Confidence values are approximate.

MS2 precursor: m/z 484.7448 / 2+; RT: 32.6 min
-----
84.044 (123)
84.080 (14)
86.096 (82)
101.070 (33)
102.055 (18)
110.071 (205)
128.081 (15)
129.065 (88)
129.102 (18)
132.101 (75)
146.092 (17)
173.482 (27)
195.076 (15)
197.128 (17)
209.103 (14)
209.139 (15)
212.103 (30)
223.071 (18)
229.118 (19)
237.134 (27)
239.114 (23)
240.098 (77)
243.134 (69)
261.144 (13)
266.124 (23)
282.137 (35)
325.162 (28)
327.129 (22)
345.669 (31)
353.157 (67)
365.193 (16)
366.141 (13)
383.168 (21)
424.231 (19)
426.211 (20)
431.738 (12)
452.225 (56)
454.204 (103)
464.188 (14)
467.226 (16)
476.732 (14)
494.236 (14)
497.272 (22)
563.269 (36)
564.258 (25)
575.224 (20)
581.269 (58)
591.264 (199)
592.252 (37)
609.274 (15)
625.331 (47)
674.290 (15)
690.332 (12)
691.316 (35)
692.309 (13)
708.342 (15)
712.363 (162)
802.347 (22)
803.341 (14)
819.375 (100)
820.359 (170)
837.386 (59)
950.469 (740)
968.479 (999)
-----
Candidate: QQSGAHVEL
Match probability: 99%
Lower-ranked matches: none in contention
Modified residues: none | Chemical formula: C40H65N13O15 | Calculated mass: 967.4723 Da | Precursor error: +2.8 ppm | Bonds covered: 6 of 8 | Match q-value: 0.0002 | Species: Homo sapiens | Precursor neutral mass: 967.475 Da | Order not shown by the fragments: G4-A5
Peak assignments:
* 132.101 = y1
* 261.144 = y2
* 497.272 = y4
* 625.331 = y6
* 712.363 = y7
* 609.274 = b6
* 708.342 = b7
* 837.386 = b8
* 243.134 = y2-H2O
* 239.114 = b2-H2O
* 240.098 = b2-NH3
* 327.129 = b3-NH3
* 383.168 = b4-H2O
* 454.204 = b5-H2O
* 591.264 = b6-H2O
* 592.252 = b6-NH3
* 690.332 = b7-H2O
* 691.316 = b7-NH3
* 345.669 = b7-H2O++
* 819.375 = b8-H2O
* 820.359 = b8-NH3
* 101.070 = a1
* 968.479 = p
* 266.124 = internal GAH
* 353.157 = internal SGAH
* 365.193 = internal GAHV
* 84.044 = immonium E-H2O
* 86.096 = immonium L/I
* 102.055 = immonium E
* 110.071 = immonium H

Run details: Source organism: Homo sapiens. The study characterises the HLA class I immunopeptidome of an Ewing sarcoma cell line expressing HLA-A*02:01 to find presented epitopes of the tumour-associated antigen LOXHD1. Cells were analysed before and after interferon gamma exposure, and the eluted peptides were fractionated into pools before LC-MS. Sample conditions: run type: fraction series; strain: SK-N-MC expressing HLA-A*02:01; material: cells; health: Ewing sarcoma; treatment: untreated; extract: HLA class I peptides (bb7.2 immunoprecipitation); fraction: 4. Note that the peptides were measured with no protease digestion. Instrument = Orbitrap Fusion.